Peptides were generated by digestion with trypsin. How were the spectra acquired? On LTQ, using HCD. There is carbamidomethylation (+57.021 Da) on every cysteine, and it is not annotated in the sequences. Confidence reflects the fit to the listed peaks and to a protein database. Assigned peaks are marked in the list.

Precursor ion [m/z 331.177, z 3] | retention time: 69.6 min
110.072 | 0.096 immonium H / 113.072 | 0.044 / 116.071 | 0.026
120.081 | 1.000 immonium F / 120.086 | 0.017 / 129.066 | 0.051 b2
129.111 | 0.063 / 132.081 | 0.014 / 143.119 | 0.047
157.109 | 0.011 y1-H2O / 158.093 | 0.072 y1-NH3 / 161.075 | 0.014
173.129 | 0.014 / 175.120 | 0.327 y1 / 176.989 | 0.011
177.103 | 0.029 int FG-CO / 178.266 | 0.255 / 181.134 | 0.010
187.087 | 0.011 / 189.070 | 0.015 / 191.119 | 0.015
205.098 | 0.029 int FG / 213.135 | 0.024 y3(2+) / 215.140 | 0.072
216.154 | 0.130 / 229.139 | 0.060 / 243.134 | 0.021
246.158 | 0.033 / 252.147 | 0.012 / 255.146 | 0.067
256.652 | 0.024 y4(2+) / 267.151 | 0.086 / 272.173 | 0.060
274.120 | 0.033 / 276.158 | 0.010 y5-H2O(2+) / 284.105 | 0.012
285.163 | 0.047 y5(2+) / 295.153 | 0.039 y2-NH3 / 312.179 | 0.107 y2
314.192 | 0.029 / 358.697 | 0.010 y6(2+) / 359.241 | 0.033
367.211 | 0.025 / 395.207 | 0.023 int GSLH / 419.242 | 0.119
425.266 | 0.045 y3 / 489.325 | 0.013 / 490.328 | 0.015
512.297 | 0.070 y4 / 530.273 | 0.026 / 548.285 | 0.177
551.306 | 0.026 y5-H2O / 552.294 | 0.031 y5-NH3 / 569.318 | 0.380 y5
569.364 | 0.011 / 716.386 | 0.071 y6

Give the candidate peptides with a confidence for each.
{"GAFFGSLHR": "99%"}

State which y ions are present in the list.
y1, y2, y3, y4, y5 and y6.